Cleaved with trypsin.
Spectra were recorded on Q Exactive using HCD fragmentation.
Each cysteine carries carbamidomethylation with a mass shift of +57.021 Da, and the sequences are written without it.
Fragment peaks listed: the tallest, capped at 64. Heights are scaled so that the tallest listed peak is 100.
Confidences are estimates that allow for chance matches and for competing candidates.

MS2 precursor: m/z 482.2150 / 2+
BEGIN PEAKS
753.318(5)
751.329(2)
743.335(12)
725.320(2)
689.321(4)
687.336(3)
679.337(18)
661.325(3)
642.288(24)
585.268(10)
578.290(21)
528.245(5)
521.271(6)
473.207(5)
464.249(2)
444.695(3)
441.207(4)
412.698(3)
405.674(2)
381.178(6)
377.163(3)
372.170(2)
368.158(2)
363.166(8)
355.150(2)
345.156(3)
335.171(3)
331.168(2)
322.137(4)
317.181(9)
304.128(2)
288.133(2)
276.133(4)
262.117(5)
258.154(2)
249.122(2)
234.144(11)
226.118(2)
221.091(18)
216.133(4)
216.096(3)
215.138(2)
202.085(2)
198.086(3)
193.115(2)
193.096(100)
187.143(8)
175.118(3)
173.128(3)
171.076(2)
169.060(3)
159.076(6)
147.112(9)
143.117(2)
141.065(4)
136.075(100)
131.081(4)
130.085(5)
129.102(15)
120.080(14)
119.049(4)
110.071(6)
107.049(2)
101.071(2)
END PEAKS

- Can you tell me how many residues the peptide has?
  9 residues.

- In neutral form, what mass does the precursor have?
  (m/z − 1.00728) × 2 = 962.415 Da.

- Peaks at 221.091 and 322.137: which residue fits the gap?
  That is a gap of 101.046, so it matches threonine (T) (residue mass 101.048).

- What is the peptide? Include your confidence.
  GYTGGFM(ox)SK - very strong

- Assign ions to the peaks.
  * 120.080 = Imm-F
* 129.102 = y1-H2O+
* 130.085 = y1-NH3+
* 131.081 = int TG-CO
* 136.075 = Imm-Y
* 141.065 = int TG-H2O
* 147.112 = y1+
* 159.076 = int TG
* 193.096 = a2+
* 198.086 = int TGG-H2O
* 216.096 = int TGG
* 216.133 = y2-H2O+
* 221.091 = b2+
* 234.144 = y2+
* 262.117 = int GGF
* 304.128 = b3-H2O+
* 317.181 = y3-CH4SO+
* 322.137 = b3+
* 363.166 = y3-H2O+
* 372.170 = y7++
* 381.178 = y3+
* 444.695 = y8-H2O++
* 464.249 = y4-CH4SO+
* 473.207 = parent-H2O++
* 521.271 = y5-CH4SO+
* 528.245 = y4+
* 578.290 = y6-CH4SO+
* 585.268 = y5+
* 642.288 = y6+
* 679.337 = y7-CH4SO+
* 725.320 = y7-H2O+
* 743.335 = y7+
* 753.318 = b8-CH4SO+